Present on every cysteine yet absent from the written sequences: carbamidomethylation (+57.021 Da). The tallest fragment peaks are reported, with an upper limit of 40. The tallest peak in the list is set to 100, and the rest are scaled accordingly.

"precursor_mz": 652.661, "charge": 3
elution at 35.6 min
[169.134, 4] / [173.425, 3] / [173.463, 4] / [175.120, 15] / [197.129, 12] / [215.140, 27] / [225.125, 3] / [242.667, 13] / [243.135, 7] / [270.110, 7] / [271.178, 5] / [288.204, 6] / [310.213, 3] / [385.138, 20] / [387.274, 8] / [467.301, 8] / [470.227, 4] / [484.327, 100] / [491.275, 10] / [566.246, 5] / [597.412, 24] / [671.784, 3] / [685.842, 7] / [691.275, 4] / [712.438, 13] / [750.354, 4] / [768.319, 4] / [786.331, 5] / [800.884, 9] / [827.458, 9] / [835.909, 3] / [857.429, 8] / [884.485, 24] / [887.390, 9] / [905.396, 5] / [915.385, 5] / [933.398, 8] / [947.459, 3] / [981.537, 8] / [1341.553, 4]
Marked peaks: 175.120 = y1; 288.204 = y2; 387.274 = y3; 484.327 = y4; 242.667 = y4++; 597.412 = y5; 712.438 = y6; 827.458 = y7; 884.485 = y8; 981.537 = y9; 491.275 = y9++; 750.354 = y13++; 800.884 = y14++; 857.429 = y15++; 243.135 = b2; 271.178 = y2-NH3; 467.301 = y4-NH3; 225.125 = b2-H2O; 1341.553 = b12-H2O; 215.140 = a2; 169.134 = internal PV-CO; 197.129 = internal PV; 270.110 = internal PGD; 310.213 = internal IPV; 385.138 = internal PGDD
Putative IDs:
* ELLTEYGFPGDDIPVIR with a sodium ion in place of a proton (+21.982 Da); the site is not settled: 90%
Source protein: Elongation factor Tu (tuf, Q8R603); Residues: 156-172; Protein's organism: Fusobacterium nucleatum; Measured neutral mass: 1954.961 Da

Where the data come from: The sample under study is from Fusobacterium nucleatum subsp. nucleatum ATCC 23726. Conditions of this sample: strain: ATCC 23726. Cleavage enzyme: trypsin. Acquisition details: instrument Orbitrap Fusion, fragmentation HCD.